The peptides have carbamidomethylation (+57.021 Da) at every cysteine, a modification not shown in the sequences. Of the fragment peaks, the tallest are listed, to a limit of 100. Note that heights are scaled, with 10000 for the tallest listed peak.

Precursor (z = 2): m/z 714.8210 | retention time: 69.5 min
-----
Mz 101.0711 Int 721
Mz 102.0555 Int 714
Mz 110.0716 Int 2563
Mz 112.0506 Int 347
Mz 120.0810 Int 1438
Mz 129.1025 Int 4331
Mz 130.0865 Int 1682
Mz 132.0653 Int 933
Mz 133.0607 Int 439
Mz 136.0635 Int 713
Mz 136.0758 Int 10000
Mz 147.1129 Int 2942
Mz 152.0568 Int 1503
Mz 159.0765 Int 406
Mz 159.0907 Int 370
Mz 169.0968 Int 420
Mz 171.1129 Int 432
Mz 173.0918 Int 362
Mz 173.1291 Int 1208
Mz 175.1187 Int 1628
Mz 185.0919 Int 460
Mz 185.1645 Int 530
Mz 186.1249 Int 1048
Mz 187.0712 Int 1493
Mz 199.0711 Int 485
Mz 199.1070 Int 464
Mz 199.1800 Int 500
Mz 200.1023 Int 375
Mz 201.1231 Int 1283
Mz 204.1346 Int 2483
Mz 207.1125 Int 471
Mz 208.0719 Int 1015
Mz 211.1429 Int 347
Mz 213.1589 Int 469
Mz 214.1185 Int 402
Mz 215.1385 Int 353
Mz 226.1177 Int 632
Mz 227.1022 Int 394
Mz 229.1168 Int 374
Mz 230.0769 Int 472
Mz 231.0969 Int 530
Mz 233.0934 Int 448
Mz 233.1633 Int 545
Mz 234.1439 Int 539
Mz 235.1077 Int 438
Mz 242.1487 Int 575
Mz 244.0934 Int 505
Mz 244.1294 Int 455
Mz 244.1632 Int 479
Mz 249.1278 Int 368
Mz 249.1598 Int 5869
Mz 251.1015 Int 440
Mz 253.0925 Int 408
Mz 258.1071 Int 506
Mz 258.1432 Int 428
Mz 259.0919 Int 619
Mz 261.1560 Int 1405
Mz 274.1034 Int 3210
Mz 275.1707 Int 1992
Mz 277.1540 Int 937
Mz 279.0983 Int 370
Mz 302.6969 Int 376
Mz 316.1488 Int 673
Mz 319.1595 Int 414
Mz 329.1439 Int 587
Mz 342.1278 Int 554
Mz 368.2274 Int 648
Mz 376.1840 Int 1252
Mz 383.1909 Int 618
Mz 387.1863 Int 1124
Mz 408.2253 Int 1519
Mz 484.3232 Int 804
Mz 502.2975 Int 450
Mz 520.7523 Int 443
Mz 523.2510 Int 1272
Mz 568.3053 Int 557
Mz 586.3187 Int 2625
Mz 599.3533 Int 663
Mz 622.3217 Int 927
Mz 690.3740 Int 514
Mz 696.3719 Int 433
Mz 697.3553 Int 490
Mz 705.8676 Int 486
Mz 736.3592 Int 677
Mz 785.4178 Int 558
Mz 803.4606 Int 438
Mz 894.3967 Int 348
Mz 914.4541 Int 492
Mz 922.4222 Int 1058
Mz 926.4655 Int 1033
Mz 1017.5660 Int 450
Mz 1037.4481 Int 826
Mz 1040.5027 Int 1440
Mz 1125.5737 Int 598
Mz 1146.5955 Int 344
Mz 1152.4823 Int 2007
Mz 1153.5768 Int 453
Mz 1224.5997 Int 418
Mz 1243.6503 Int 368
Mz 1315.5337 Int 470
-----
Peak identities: immonium Y at 136.0758; a2+ at 249.1598; y1-H2O+ at 129.1025; y1+ at 147.1129; y10+ at 1152.4823; y1-NH3+ at 130.0865; y3+ at 408.2253; immonium F at 120.0810; y2+ at 261.1560; y4+ at 523.2510; y8+ at 922.4222; b2+ at 277.1540; y5+ at 622.3217; y9+ at 1037.4481; immonium E at 102.0555; y6+ at 736.3592; NVD internal at 329.1439; y11+ at 1315.5337; y2-NH3+ at 244.1294
Candidates, best first:
1. LYDDGENVDFNK (very strong)
PTMs: none; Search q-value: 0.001; Protein: Palmitoyltransferase (dhhc-1, O62144); Location: 4-15

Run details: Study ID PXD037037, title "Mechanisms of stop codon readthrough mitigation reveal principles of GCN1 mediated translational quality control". Species listed for the study: Caenorhabditis elegans and Homo sapiens. Protease for the digest: trypsin. MS instrument: Q Exactive HF | fragmentation: HCD.